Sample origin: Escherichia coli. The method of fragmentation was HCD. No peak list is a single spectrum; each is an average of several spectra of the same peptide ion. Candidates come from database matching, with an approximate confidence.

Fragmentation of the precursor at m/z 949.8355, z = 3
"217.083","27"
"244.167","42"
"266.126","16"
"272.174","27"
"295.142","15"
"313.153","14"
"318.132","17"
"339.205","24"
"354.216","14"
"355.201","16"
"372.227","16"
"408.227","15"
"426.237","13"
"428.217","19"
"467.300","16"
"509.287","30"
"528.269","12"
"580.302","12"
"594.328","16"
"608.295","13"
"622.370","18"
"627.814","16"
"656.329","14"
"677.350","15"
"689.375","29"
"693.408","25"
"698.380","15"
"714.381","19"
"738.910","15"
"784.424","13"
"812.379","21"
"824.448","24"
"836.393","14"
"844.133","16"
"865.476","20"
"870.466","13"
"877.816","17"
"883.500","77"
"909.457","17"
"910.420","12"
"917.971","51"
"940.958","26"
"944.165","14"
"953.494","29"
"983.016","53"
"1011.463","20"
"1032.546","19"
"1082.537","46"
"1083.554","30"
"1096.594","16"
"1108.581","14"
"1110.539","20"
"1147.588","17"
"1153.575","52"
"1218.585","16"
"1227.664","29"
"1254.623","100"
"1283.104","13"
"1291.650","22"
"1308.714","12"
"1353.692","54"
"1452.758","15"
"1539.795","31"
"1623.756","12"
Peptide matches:
- TDTPIQKVPQSISVVTAEEMALHQPK, 99%
Elemental formula: C124H207N33O41S
Calculated monoisotopic mass: 2846.4848 Da
Share of listed intensity explained: 72%
Backbone bonds with an ion: 20 of 25
Organism: Escherichia coli
Annotation: 244.167: y2+, 372.227: y3+, 509.287: y4+, 622.370: y5+, 693.408: y6+, 824.448: y7+, 953.494: y8+, 1082.537: y9+, 1153.575: y10+, 1254.623: y11+, 627.814: y11++, 1353.692: y12+, 677.350: y12++, 1452.758: y13+, 1539.795: y14+, 870.466: y16++, 983.016: y18++, 1032.546: y19++, 1096.594: y20++, 844.133: y23+++, 877.816: y24+++, 217.083: b2+, 318.132: b3+, 528.269: b5+, 656.329: b6+, 784.424: b7+, 883.500: b8+, 1308.714: b12+, 698.380: b13++, 354.216: y3-H2O+, 355.201: y3-NH3+, 865.476: b8-H2O+, 689.375: b13-H2O++, 738.910: b14-H2O++, 944.165: precursor-NH3+++, 266.126: int HQ, 295.142: int PQS-H2O, 313.153: int PQS, 339.205: int PIQ, 426.237: int PQSI, 467.300: int PIQK, 1083.554: y9+ M+1